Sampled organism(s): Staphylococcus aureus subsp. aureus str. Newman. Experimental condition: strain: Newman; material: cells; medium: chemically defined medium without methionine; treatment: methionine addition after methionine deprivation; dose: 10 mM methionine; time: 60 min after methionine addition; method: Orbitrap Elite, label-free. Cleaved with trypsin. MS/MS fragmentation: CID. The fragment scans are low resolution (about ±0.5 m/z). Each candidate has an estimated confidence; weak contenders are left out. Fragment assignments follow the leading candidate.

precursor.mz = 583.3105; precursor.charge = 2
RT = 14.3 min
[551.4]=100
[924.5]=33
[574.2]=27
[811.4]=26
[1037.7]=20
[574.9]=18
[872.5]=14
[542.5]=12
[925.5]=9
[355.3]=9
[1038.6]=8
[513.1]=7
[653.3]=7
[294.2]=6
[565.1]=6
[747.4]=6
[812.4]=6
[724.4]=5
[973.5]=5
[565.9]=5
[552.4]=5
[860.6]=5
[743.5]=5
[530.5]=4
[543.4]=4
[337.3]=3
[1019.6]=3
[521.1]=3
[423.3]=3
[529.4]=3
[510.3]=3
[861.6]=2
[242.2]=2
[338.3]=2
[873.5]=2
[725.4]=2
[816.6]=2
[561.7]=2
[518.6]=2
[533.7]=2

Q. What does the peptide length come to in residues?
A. 10 residues.

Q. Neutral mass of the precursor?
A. Neutral mass = 2 × (m/z − 1.00728) = 1164.606 Da.

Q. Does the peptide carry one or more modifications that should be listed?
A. Yes, the peptide carries oxidation on M9.

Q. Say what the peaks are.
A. y_2 294.2 | y_3 423.3 | y_5 653.3 | y_6 724.4 | y_7 811.4 | y_8 924.5 | y_9 1037.7 | b_2 242.2 | b_3 355.3 | b_7 743.5 | b_8 872.5 | b_3-H2O 337.3 | precursor-H2O 2+ 574.2 | y_7 13C 812.4 | b_8 13C 873.5 | y_8 13C 925.5 | y_9 13C 1038.6

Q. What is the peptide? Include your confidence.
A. KLISATEEM[+15.9949]K
Conf.: 0.99

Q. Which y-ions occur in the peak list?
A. y2, y3, y5, y6, y7, y8 and y9.

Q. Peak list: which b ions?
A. b2, b3, b7 and b8.

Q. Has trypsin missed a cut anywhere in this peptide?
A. Yes, 1: after K1.